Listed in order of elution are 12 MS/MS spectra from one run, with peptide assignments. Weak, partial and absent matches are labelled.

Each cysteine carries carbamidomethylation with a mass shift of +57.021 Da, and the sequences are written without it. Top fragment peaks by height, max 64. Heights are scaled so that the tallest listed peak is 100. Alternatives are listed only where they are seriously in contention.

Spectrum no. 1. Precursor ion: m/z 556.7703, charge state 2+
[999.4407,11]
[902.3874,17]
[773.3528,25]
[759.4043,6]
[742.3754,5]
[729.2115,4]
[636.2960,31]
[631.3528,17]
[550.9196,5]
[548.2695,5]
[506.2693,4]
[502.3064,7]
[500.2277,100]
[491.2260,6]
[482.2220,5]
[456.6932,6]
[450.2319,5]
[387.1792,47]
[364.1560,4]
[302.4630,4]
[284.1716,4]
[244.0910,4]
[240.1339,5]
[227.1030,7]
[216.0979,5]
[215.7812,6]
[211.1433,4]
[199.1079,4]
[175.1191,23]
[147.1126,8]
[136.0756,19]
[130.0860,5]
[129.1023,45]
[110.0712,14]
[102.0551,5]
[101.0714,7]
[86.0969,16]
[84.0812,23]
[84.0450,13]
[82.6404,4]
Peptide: IPEHGESTSR - firm, 99%
Molecular formula: C45H73N15O18
Bond coverage: 6 of 9
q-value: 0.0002
Observed mass: 1111.526 Da
Fragment matches: [(84.0450, "imm E-H2O"), (86.0969, "imm L/I"), (102.0551, "imm E"), (110.0712, "imm H"), (175.1191, "y1"), (199.1079, "PE-CO internal"), (211.1433, "b2"), (227.1030, "PE internal"), (387.1792, "y7^2+"), (450.2319, "y4"), (491.2260, "y9-H2O^2+"), (500.2277, "y9^2+"), (636.2960, "y6"), (773.3528, "y7"), (902.3874, "y8"), (999.4407, "y9")]

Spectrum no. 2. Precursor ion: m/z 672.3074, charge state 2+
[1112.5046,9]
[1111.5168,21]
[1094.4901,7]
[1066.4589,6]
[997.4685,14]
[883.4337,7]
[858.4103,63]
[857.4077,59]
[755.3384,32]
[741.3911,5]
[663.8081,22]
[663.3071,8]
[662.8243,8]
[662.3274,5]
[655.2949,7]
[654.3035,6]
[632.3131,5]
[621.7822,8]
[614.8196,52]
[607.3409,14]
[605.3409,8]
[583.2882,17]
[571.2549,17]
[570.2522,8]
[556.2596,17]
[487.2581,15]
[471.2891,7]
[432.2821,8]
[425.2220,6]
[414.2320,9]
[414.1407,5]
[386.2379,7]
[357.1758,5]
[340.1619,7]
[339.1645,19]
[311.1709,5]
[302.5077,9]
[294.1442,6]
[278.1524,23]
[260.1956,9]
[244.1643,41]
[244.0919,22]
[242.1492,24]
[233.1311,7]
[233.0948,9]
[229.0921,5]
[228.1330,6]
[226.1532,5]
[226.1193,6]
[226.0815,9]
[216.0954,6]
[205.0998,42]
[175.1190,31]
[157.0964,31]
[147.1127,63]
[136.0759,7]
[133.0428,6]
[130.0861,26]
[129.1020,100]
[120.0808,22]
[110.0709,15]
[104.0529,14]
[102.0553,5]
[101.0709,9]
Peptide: TMNNKGDGTFMK - firm, 99%
Molecular formula: C55H90N16O19S2
Bond coverage: 9 of 11
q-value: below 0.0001
Observed mass: 1342.600 Da
Fragment matches: [(104.0529, "imm M"), (120.0808, "imm F"), (129.1020, "y1-H2O"), (130.0861, "y1-NH3"), (147.1127, "y1"), (205.0998, "a2"), (233.0948, "b2"), (278.1524, "y2"), (425.2220, "y3"), (556.2596, "y10^2+"), (583.2882, "y5"), (621.7822, "y11^2+"), (663.3071, "precursor-H2O^2+"), (755.3384, "y7"), (883.4337, "y8"), (997.4685, "y9"), (1066.4589, "b10"), (1094.4901, "y10-NH3"), (1111.5168, "y10")]

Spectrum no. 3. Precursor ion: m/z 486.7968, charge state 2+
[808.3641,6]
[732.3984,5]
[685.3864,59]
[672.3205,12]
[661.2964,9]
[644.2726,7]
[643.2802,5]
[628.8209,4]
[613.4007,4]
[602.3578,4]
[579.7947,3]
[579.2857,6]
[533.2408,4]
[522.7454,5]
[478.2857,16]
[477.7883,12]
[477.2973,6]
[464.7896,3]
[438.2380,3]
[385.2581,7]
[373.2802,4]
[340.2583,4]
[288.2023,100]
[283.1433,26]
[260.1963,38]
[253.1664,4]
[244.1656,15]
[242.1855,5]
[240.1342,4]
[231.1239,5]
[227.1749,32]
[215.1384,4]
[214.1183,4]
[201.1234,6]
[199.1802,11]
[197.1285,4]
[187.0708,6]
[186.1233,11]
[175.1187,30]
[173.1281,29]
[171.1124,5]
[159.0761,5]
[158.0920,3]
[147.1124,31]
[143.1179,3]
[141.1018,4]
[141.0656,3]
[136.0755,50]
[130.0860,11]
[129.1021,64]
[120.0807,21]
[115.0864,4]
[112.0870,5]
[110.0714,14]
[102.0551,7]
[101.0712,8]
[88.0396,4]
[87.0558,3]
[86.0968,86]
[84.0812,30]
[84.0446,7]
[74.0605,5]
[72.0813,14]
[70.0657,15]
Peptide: unknown
Observed mass: 971.579 Da

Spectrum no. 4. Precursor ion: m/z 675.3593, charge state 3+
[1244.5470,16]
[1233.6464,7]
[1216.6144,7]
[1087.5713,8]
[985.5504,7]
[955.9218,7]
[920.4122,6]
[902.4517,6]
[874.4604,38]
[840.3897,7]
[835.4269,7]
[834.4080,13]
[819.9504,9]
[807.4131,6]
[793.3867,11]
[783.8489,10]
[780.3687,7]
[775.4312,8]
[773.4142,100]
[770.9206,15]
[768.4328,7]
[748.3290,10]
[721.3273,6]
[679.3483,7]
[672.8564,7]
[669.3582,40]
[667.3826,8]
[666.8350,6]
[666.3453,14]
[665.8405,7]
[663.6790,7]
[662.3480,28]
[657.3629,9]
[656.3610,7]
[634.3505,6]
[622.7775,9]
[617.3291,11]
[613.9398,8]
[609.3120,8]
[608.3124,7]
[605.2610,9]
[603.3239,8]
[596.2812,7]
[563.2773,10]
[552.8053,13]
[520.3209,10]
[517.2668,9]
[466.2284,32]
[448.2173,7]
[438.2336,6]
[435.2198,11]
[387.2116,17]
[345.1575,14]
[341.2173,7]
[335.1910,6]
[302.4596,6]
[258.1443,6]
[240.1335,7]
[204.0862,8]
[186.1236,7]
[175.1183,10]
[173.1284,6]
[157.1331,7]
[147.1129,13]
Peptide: EPKEPVKENVTPLQSSNK - firm, 98%
Molecular formula: C87H146N24O31
Bond coverage: 9 of 17
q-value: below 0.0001
Observed mass: 2023.056 Da
Fragment matches: [(147.1129, "y1"), (240.1335, "KE-H2O internal"), (258.1443, "KE internal"), (387.2116, "y7^2+"), (435.2198, "y4"), (466.2284, "b4-H2O"), (517.2668, "b9-H2O^2+"), (563.2773, "y5"), (617.3291, "b11-H2O^2+"), (662.3480, "b6-H2O"), (666.3453, "b12-NH3^2+"), (669.3582, "precursor-H2O^3+"), (672.8564, "y12^2+"), (770.9206, "y14^2+"), (773.4142, "y7"), (874.4604, "y8"), (1087.5713, "y10"), (1216.6144, "y11"), (1233.6464, "b11-H2O")]

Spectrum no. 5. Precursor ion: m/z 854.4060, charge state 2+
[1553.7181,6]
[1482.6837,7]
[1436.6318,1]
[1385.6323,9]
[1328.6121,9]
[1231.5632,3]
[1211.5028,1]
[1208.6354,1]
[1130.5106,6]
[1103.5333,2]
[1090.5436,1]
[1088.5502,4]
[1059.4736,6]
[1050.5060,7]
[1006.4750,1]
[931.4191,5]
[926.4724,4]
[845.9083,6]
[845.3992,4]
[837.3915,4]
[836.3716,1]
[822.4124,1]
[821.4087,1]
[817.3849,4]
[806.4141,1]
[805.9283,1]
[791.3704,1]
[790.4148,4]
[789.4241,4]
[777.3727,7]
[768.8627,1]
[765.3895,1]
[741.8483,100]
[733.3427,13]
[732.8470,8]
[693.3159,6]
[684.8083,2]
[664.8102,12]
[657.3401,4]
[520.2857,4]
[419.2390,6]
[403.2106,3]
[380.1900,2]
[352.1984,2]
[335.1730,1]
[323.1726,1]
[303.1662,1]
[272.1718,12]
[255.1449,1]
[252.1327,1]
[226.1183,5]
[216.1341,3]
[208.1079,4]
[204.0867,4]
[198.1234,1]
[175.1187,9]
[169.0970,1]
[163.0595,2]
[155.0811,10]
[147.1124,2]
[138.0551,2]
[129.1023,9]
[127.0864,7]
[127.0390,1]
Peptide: GPAPGPTAQNCHTFPR - firm, 99%
Molecular formula: C73H110N24O22S
Bond coverage: 14 of 15
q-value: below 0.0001
Observed mass: 1706.797 Da
Fragment matches: [(127.0864, "a2"), (155.0811, "b2"), (169.0970, "PA internal"), (175.1187, "y1"), (198.1234, "a3"), (208.1079, "b3-H2O"), (226.1183, "b3"), (252.1327, "PGP internal"), (255.1449, "y2-NH3"), (272.1718, "y2"), (323.1726, "b4"), (352.1984, "a5"), (380.1900, "b5"), (419.2390, "y3"), (520.2857, "y4"), (657.3401, "y5"), (664.8102, "y11^2+"), (684.8083, "y12-NH3^2+"), (693.3159, "y12^2+"), (732.8470, "y13-H2O^2+"), (733.3427, "y13-NH3^2+"), (741.8483, "y13^2+"), (768.8627, "y14-NH3^2+"), (777.3727, "y14^2+"), (817.3849, "y6"), (845.3992, "precursor-H2O^2+"), (845.9083, "precursor-H2O^2+ isotope"), (931.4191, "y7"), (1059.4736, "y8"), (1130.5106, "y9"), (1231.5632, "y10"), (1328.6121, "y11"), (1385.6323, "y12"), (1436.6318, "b14"), (1482.6837, "y13"), (1553.7181, "y14")]

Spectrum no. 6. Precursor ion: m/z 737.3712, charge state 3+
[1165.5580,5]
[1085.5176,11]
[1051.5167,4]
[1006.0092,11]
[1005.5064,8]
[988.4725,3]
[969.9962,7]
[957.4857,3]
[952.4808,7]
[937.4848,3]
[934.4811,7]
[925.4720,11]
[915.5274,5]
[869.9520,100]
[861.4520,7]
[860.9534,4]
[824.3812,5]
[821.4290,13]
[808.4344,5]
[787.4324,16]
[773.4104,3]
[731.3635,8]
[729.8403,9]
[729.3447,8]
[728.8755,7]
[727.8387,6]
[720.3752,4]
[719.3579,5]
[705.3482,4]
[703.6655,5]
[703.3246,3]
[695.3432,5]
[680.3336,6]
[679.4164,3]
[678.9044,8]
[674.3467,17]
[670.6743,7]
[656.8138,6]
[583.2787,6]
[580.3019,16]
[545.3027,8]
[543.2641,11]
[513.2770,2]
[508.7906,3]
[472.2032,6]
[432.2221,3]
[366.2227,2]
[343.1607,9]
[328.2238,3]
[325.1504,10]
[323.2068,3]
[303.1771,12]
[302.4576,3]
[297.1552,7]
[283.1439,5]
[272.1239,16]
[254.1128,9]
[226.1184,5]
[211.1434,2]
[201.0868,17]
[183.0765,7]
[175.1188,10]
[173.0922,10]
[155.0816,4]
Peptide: EAAAEPPKNEEEKIEIEQR - firm, 99%
Molecular formula: C93H152N26O36
Bond coverage: 12 of 18
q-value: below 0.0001
Observed mass: 2209.092 Da
Fragment matches: [(173.0922, "a2"), (175.1188, "y1"), (183.0765, "b2-H2O"), (201.0868, "b2"), (254.1128, "b3-H2O"), (272.1239, "b3"), (303.1771, "y2"), (323.2068, "PPK internal"), (325.1504, "b4-H2O"), (343.1607, "b4"), (432.2221, "y3"), (472.2032, "b5"), (545.3027, "y4"), (670.6743, "y17^3+"), (674.3467, "y5"), (731.3635, "precursor-H2O^3+"), (787.4324, "y6"), (821.4290, "y13^2+"), (860.9534, "y14-H2O^2+"), (861.4520, "y14-H2O^2+ isotope"), (869.9520, "y14^2+"), (915.5274, "y7"), (925.4720, "y15-H2O^2+"), (934.4811, "y15^2+"), (969.9962, "y16^2+"), (1005.5064, "y17^2+"), (1006.0092, "y17^2+ isotope")]

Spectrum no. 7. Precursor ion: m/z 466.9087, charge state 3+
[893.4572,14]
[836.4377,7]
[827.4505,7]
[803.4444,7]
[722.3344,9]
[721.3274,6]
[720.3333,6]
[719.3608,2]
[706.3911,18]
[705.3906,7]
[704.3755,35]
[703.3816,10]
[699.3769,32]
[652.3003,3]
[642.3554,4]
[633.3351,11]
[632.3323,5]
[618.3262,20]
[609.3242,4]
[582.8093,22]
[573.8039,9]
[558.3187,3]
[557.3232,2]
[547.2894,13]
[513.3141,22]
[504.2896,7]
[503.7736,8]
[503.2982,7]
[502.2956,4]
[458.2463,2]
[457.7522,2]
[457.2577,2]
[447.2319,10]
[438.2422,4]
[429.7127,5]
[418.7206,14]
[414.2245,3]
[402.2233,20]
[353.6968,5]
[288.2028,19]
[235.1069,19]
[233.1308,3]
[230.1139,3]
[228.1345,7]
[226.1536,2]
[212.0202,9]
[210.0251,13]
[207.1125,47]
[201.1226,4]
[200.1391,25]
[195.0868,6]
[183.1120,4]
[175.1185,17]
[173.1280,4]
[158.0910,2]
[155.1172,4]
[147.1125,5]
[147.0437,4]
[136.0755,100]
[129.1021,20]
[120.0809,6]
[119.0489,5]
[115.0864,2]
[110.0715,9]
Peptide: YAASLGHGEPLQR - firm, 99%
Molecular formula: C61H95N19O19
Bond coverage: 10 of 12
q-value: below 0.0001
Observed mass: 1397.704 Da
Fragment matches: [(110.0715, "imm H"), (136.0755, "imm Y"), (158.0910, "y1-NH3"), (173.1280, "SL-CO internal"), (175.1185, "y1"), (183.1120, "SL-H2O internal"), (195.0868, "GH internal"), (201.1226, "SL internal"), (207.1125, "a2"), (230.1139, "AAS internal"), (235.1069, "b2"), (418.7206, "y7^2+"), (447.2319, "y8^2+"), (503.7736, "y9^2+"), (513.3141, "y4"), (547.2894, "y10^2+"), (573.8039, "y11-H2O^2+"), (582.8093, "y11^2+"), (609.3242, "y12-H2O^2+"), (618.3262, "y12^2+"), (642.3554, "y5"), (699.3769, "y6"), (836.4377, "y7"), (893.4572, "y8")]

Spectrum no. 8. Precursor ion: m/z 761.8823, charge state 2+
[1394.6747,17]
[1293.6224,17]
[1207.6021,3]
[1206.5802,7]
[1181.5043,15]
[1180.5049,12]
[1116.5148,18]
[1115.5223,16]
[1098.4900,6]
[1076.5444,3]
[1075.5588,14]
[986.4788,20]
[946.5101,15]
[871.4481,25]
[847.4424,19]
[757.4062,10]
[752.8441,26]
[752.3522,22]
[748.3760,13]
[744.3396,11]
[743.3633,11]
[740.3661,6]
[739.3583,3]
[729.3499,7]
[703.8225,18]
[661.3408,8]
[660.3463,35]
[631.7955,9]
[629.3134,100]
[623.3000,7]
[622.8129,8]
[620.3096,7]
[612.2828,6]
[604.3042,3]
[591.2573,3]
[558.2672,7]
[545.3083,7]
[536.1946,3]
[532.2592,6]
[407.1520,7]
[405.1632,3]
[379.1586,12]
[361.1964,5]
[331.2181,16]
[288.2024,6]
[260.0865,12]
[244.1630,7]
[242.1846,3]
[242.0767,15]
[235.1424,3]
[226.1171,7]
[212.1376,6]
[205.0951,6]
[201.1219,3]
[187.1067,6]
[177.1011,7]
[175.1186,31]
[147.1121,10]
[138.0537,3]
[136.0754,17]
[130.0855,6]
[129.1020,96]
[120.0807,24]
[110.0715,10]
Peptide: KTSMEVVQACTLR - good, 90%
Molecular formula: C62H111N19O21S2
Bond coverage: 9 of 12
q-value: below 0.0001
Observed mass: 1521.750 Da
Fragment matches: [(175.1186, "y1"), (212.1376, "b2-H2O"), (288.2024, "y2"), (532.2592, "y4-NH3"), (620.3096, "y5"), (748.3760, "y6"), (847.4424, "y7"), (946.5101, "y8"), (1075.5588, "y9"), (1116.5148, "b10-H2O"), (1293.6224, "y11"), (1394.6747, "y12")]

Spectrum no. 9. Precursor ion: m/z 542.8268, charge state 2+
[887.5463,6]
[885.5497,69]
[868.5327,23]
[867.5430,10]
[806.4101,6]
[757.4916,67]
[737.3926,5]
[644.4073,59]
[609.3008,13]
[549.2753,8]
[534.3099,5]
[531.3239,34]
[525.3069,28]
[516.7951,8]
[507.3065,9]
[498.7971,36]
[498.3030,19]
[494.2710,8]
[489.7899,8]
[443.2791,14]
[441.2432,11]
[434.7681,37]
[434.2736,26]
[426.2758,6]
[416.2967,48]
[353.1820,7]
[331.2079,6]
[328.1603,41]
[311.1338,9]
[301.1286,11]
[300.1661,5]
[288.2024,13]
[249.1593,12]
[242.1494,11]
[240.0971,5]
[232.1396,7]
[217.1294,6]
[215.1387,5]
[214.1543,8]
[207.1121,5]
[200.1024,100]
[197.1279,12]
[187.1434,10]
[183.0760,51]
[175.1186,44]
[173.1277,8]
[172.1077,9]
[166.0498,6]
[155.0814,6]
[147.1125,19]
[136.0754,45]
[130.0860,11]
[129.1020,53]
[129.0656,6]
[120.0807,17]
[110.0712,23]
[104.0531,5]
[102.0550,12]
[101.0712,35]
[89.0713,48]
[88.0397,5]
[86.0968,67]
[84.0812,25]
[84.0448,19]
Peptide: AQQLLDKLR - firm, 99%
Molecular formula: C47H85N15O14
Bond coverage: 8 of 8
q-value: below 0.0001
Observed mass: 1083.639 Da
Fragment matches: [(84.0448, "imm Q-NH3"), (84.0812, "imm K-NH3"), (86.0968, "imm L/I"), (88.0397, "imm D"), (101.0712, "imm Q"), (172.1077, "a2"), (175.1186, "y1"), (183.0760, "b2-NH3"), (200.1024, "b2"), (214.1543, "QL-CO internal"), (242.1494, "QL internal"), (288.2024, "y2"), (300.1661, "a3"), (311.1338, "b3-NH3"), (328.1603, "b3"), (416.2967, "y3"), (434.2736, "y7-H2O^2+"), (434.7681, "y7-NH3^2+"), (441.2432, "b4"), (443.2791, "y7^2+"), (498.3030, "y8-H2O^2+"), (498.7971, "y8-NH3^2+"), (507.3065, "y8^2+"), (531.3239, "y4"), (534.3099, "precursor-NH3^2+"), (644.4073, "y5"), (757.4916, "y6"), (867.5430, "y7-H2O"), (885.5497, "y7")]

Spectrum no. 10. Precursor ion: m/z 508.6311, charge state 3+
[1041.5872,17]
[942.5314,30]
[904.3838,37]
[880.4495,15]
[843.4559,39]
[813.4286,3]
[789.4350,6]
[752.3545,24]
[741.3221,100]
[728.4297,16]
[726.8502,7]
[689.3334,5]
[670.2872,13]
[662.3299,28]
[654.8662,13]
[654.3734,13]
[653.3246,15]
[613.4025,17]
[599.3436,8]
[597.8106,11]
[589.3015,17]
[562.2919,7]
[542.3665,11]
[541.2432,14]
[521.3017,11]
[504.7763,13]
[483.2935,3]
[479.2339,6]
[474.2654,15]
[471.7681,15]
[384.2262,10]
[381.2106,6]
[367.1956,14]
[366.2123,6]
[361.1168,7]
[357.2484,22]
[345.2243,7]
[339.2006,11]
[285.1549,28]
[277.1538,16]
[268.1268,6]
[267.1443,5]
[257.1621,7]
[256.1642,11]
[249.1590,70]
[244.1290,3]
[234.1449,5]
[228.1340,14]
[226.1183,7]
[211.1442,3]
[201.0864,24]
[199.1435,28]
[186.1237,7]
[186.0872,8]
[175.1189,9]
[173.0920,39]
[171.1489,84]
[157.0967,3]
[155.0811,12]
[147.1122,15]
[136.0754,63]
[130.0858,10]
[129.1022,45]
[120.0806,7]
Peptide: VVQGVVVDDAGKPLK - firm, 99%
Molecular formula: C68H118N18O21
Bond coverage: 11 of 14
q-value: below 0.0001
Observed mass: 1522.871 Da
Fragment matches: [(129.1022, "y1-H2O"), (130.0858, "y1-NH3"), (147.1122, "y1"), (171.1489, "a2"), (199.1435, "b2"), (256.1642, "GVV internal"), (257.1621, "AGK internal"), (285.1549, "VQG internal"), (357.2484, "y3"), (366.2123, "b4-H2O"), (367.1956, "b4-NH3"), (384.2262, "b4"), (471.7681, "y9^2+"), (483.2935, "b5"), (521.3017, "y10^2+"), (542.3665, "y5"), (599.3436, "y12^2+"), (613.4025, "y6"), (654.3734, "y13-H2O^2+"), (654.8662, "y13-NH3^2+"), (728.4297, "y7"), (843.4559, "y8"), (942.5314, "y9"), (1041.5872, "y10")]
Likely also present: LYAECFSK, charge 2, m/z 509.24; its peaks: y2 234.1449, b2 277.1538, y3 381.2106, y4 541.2432, y5 670.2872, y6 741.3221, y7 904.3838

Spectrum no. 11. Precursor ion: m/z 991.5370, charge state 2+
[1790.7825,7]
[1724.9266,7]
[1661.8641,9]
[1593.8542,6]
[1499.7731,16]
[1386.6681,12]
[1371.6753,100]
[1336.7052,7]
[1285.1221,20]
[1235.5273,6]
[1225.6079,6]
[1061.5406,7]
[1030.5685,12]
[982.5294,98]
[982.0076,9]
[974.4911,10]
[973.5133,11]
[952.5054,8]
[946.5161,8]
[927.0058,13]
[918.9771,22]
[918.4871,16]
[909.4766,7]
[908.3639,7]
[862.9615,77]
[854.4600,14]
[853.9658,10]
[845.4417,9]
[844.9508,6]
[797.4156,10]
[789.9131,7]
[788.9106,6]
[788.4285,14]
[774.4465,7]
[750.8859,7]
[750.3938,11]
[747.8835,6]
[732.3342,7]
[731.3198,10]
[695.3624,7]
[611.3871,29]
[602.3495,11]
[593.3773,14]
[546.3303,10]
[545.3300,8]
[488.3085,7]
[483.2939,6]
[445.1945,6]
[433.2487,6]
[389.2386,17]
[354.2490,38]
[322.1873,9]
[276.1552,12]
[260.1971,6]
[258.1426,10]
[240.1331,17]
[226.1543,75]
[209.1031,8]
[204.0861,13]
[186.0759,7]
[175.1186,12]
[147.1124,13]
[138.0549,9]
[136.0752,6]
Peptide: EKPKKPEDELWNVLEK - firm, 99%
Molecular formula: C90H144N22O28
Bond coverage: 11 of 15
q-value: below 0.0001
Observed mass: 1981.059 Da
Fragment matches: [(147.1124, "y1"), (226.1543, "KP internal"), (240.1331, "b2-H2O"), (258.1426, "b2"), (276.1552, "y2"), (354.2490, "KPK internal"), (389.2386, "y3"), (483.2939, "b4"), (488.3085, "y4"), (593.3773, "b5-H2O"), (602.3495, "y5"), (611.3871, "b5"), (747.8835, "b12^2+"), (750.3938, "y12^2+"), (788.4285, "y6"), (788.9106, "b13-NH3^2+"), (797.4156, "b13^2+"), (844.9508, "b14-H2O^2+"), (845.4417, "b14-NH3^2+"), (853.9658, "b14^2+"), (854.4600, "y14-NH3^2+"), (862.9615, "y14^2+"), (909.4766, "b15-H2O^2+"), (918.4871, "b15^2+"), (927.0058, "y15^2+"), (952.5054, "b8"), (982.5294, "precursor-H2O^2+"), (1030.5685, "y8"), (1371.6753, "y11"), (1499.7731, "y12"), (1724.9266, "y14")]

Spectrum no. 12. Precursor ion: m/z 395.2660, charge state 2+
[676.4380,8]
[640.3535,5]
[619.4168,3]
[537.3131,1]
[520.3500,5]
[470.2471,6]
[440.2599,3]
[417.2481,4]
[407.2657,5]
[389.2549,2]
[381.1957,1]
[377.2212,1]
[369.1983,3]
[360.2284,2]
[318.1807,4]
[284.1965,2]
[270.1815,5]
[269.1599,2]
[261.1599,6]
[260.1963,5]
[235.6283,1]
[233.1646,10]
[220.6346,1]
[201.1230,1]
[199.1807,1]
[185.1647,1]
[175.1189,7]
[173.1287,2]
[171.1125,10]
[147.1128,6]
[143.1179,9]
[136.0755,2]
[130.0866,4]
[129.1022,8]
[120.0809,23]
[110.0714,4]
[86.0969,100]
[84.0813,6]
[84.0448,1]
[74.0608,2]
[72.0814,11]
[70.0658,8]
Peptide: LGVLFIK - firm, 99%
Molecular formula: C40H68N8O8
Bond coverage: 6 of 6
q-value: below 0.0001
Observed mass: 788.517 Da
Fragment matches: [(72.0814, "imm V"), (84.0813, "imm K-NH3"), (86.0969, "imm L/I"), (120.0809, "imm F"), (129.1022, "y1-H2O"), (130.0866, "y1-NH3"), (143.1179, "a2"), (147.1128, "y1"), (171.1125, "b2"), (233.1646, "LF-CO internal"), (260.1963, "y2"), (261.1599, "LF internal"), (270.1815, "b3"), (360.2284, "VLF internal"), (389.2549, "y3-H2O"), (407.2657, "y3"), (417.2481, "GVLF internal"), (520.3500, "y4"), (619.4168, "y5"), (676.4380, "y6")]

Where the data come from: Sample from Nasonia vitripennis. For digestion, trypsin was used. These spectra were measured on Q Exactive HF.